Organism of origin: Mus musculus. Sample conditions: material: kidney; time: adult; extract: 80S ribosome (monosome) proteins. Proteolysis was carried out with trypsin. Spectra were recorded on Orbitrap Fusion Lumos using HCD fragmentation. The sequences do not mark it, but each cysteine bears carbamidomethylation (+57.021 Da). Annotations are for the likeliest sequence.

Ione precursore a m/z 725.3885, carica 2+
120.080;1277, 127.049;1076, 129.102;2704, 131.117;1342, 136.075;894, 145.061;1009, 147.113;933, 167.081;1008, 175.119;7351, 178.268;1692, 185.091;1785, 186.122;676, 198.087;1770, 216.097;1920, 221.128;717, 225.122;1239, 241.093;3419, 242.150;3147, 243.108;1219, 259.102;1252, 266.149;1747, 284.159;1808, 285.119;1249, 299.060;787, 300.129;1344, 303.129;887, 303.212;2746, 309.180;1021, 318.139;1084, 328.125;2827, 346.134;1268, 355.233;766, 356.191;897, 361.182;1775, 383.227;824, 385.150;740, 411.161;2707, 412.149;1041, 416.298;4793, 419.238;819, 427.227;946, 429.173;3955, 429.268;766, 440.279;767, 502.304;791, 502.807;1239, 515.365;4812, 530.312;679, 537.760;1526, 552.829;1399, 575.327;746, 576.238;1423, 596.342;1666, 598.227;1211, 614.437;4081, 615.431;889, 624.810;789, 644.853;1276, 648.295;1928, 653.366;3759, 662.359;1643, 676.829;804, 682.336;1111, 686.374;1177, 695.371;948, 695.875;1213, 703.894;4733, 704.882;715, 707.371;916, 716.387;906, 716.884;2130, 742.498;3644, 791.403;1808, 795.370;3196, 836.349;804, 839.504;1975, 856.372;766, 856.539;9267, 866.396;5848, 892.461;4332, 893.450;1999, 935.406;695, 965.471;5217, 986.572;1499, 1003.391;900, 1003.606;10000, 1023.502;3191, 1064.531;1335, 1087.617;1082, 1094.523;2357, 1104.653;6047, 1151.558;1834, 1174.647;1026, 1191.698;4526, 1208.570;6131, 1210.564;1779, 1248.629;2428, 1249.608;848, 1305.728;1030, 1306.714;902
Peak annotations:
m/z 175.119: y1 +R
m/z 303.212: y2 +K
m/z 416.298: y3 +L
m/z 515.365: y4 +V
m/z 614.437: y5 +V
m/z 742.498: y6 +Q
m/z 856.539: y7 +N
m/z 1003.606: y8 +F
m/z 502.304: y8^2+
m/z 1104.653: y9 +T
m/z 552.829: y9^2+
m/z 1191.698: y10 +S
m/z 596.342: y10^2+
m/z 1305.728: y11 +N
m/z 653.366: y11^2+
m/z 145.061: b1 +(+43.01)-T
m/z 259.102: b2 +N
m/z 346.134: b3 +S
m/z 836.349: b7
m/z 935.406: b8 +V
m/z 839.504: y7-17
m/z 986.572: y8-17
m/z 1087.617: y9-17
m/z 1174.647: y10-17
m/z 644.853: y11-17^2+
m/z 241.093: b2-18
m/z 328.125: b3-18
m/z 429.173: b4-18
m/z 576.238: b5-18
m/z 318.139: a3
m/z 716.387: p-18^2+
m/z 716.884: p-17^2+
m/z 243.108: int. NQ
m/z 285.119: int. NST-18
m/z 303.129: int. NST
m/z 120.080: imm(F)
Suggested sequence: (+43.01)-TNSTFNQVVLKR [0.90]
PTMs: carbamylation on the N-terminus
Theoretical neutral mass: 1448.7736 Da
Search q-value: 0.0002
Protein's organism: Mus musculus